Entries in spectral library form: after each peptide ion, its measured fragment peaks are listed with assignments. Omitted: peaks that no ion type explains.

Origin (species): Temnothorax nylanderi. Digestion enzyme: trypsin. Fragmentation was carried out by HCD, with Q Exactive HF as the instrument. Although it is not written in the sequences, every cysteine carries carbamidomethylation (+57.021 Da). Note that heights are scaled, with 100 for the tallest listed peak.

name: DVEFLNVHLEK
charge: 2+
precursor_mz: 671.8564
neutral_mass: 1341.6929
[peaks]
147.113: 29 y1 / 187.108: 100 a2 / 215.102: 35 b2 / 258.145: 12 y2-H2O / 344.148: 29 b3 / 526.298: 25 y4
555.800: 10 y9-H2O++ / 739.408: 21 y6 / 852.489: 15 y7 / 999.573: 14 y8 / 1128.595: 11 y9
Probability: 99%

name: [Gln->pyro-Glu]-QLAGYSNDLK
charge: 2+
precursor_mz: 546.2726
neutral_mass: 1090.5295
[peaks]
129.102: 27 y1-H2O / 130.087: 16 y1-NH3 / 136.076: 100 Y immonium / 147.113: 40 y1 / 197.129: 30 a2 / 225.124: 9 b2
260.198: 35 y2 / 268.166: 19 a3 / 296.161: 39 b3 / 353.185: 19 b4 / 375.226: 9 y3 / 576.300: 72 y5
739.362: 27 y6 / 796.386: 56 y7
Probability: 99%

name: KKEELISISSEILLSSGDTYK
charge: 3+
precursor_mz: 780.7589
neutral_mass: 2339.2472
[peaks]
173.129: 22 IS-CO internal / 199.073: 7 SE-H2O internal / 199.181: 15 LI-CO internal / 201.125: 19 IS internal / 217.083: 21 SE internal / 227.176: 8 LI internal
310.178: 13 y2 / 411.225: 15 y3 / 526.253: 11 y4 / 583.266: 19 y5 / 613.838: 11 b11-H2O++ / 614.339: 12 b11-NH3++
622.844: 24 b11++ / 628.371: 10 b5 / 670.299: 27 y6 / 679.383: 13 b12++ / 739.336: 11 y7-H2O / 741.450: 18 b6
757.336: 100 y7 / 828.486: 17 b7 / 852.418: 7 y8-H2O / 870.422: 74 y8 / 941.575: 19 b8 / 965.501: 8 y9-H2O
983.508: 58 y9 / 1028.587: 9 b9 / 1096.589: 17 y10 / 1226.654: 11 b11-H2O / 1244.672: 30 b11 / 1312.683: 9 y12
1357.756: 15 b12
Probability: 99%

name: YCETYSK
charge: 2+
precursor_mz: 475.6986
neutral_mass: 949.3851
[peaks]
102.056: 4 E immonium / 129.103: 11 y1-H2O / 130.087: 4 y1-NH3 / 136.076: 100 Y immonium / 147.114: 7 y1 / 234.145: 14 y2
324.102: 4 b2 / 373.120: 6 CET-H2O internal / 391.129: 7 CET internal / 397.212: 10 y3 / 498.258: 8 y4 / 627.306: 7 y5
787.330: 15 y6
Probability: 99%